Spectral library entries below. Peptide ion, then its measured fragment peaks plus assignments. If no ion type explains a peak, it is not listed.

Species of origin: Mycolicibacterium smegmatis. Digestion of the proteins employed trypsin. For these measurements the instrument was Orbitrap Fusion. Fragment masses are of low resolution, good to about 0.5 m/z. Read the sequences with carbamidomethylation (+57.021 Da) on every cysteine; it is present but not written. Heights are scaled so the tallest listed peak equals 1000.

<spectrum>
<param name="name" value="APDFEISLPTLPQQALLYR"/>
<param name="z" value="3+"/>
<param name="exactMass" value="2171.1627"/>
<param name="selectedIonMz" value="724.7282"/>
<mzs>136.10 169.13 175.10 226.12 284.15 338.20 451.29 494.74 542.28 560.18 564.48 635.41 636.47 673.36 742.35 743.41 760.37 763.45 764.41 855.45 873.47 874.48 875.58 891.57 892.53 988.59 989.56</mzs>
<intensities>194 167 343 338 92 138 179 351 109 147 213 280 118 163 225 98 139 467 242 135 174 222 115 212 146 1000 667</intensities>
<label>"immonium Y" "b2" "y1" "y3^2" "b3" "y2" "y3" "y8^2" "b5-H2O" "b5" "y4" "y5" "y5 M+1" "b6" "b7-H2O" "b7-H2O M+1" "b7" "y6" "y6 M+1" "b8-H2O" "b8" "y7-NH3" "y7-NH3 M+1" "y7" "y7 M+1" "y8" "y8 M+1"</label>
</spectrum>
Confidence in the match: near certain

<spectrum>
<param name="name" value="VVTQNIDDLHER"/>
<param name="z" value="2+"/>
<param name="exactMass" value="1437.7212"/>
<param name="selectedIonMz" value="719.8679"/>
<mzs>171.15 175.09 199.08 554.33 568.38 784.44 897.41 1011.56 1240.70</mzs>
<intensities>693 461 579 664 657 1000 659 777 639</intensities>
<label>"a2" "y1" "b2" "y4" "b10^2" "y6" "y7" "y8" "y10"</label>
</spectrum>
Confidence in the match: near certain

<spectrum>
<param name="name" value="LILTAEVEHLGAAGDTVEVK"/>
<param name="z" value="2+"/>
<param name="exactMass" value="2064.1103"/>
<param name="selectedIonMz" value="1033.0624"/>
<mzs>129.07 147.11 199.14 227.11 246.15 340.29 375.19 423.29 575.42 796.44 863.60 946.46 947.50 1059.62 1119.60 1179.65 1196.58 1247.71 1325.66</mzs>
<intensities>416 663 784 1000 535 349 484 221 349 273 205 730 335 201 258 244 334 264 302</intensities>
<label>"y1-H2O" "y1" "a2" "b2" "y2" "b3" "y3" "b4-H2O" "y5" "b16^2" "y17^2" "y10" "y10 M+1" "y11" "b10" "y12-NH3" "y12" "b12" "y13"</label>
</spectrum>
Confidence in the match: near certain

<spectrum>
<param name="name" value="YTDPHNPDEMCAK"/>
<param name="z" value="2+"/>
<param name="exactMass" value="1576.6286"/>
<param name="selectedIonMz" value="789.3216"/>
<mzs>129.12 147.14 218.20 237.15 247.15 265.18 362.13 378.23 380.18 509.30 551.33 599.93 614.34 638.30 728.27 780.53 850.38 851.41 947.29 964.37 965.44 1069.40 1070.55 1101.55 1198.56 1199.56</mzs>
<intensities>232 184 181 68 74 113 116 350 82 266 293 925 116 202 152 198 1000 294 69 587 211 79 67 136 156 56</intensities>
<label>"y1-H2O" "y1" "y2" "a2" "b2-H2O" "b2" "b3-H2O" "y3" "b3" "y4" "y9^2" "y10^2" "b5" "y5" "b6" "prec-H2O^2" "y7" "y7 M+1" "y8-NH3" "y8" "y8 M+1" "b9" "b9 M+1" "y9" "y10" "y10 M+1"</label>
</spectrum>
Confidence in the match: near certain